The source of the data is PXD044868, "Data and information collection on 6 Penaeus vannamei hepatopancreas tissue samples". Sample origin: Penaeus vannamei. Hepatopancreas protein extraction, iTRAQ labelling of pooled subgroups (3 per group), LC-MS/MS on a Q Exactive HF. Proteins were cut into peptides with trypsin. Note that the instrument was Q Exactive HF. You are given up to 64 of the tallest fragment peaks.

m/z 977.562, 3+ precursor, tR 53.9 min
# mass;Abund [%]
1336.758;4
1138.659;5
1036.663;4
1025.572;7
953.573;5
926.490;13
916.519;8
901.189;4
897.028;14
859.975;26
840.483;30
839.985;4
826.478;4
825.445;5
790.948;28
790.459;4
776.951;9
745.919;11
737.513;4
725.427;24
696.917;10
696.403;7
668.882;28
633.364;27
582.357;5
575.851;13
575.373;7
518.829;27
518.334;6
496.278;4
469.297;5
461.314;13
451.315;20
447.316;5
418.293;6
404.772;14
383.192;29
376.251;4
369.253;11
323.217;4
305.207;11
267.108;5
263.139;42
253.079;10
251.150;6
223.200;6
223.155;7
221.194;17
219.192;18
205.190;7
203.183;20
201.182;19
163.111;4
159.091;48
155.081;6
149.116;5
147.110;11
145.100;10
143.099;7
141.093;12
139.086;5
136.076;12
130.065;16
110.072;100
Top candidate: (+304.21)-AK(+304.21)EVLGGEGMVILVTENMK(+304.21)
Reliability: almost certain
Calculated mass: 2929.6749 Da | Matched intensity: 27% | Backbone bonds with an ion: 16 of 18
Fragment annotation:
376.251,b1
404.772,b2 2+
451.315,y1
469.297,b3 2+
518.829,b4 2+
575.373,b5 2+
582.357,y2
696.403,y3
696.917,b8 2+
725.427,b9 2+
790.948,b10 2+
825.445,y4
840.483,b11 2+
897.028,b12 2+
926.490,y5
953.573,b13 2+
1025.572,y6
1036.663,b4
1138.659,y7